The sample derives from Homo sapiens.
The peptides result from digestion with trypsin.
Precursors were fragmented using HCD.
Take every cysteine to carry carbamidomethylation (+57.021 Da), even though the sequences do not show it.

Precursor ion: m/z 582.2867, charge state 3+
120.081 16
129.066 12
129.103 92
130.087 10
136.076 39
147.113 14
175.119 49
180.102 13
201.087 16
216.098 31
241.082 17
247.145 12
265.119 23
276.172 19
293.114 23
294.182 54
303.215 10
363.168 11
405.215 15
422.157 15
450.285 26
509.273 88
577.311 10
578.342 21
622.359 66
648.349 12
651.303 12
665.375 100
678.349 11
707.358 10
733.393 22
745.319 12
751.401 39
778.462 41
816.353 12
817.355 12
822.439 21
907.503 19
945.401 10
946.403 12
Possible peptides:
  KKYEEMNAEISQFK - 90%
PTMs: none
Molecular formula: C77H121N19O25S
Precursor error: -6.8 ppm
Explained intensity: 60%
Protein: Guanylate-binding protein 6 (GBP6, Q6ZN66)
Species: Homo sapiens
Stretches of unproven order: Y3-E5, M6-N7, S11-Q12
Peak identities: 147.113 (y1), 294.182 (y2), 509.273 (y4), 622.359 (y5), 751.401 (y6), 822.439 (y7), 129.103 (b2^2), 678.349 (b5), 130.087 (y1-NH3), 276.172 (y2-H2O), 405.215 (y3-NH3), 733.393 (y6-H2O), 201.087 (int. AE), 216.098 (int. SQ), 265.119 (int. YE-CO), 293.114 (int. YE), 363.168 (int. SQF), 422.157 (int. YEE), 120.081 (imm(F)), 136.076 (imm(Y))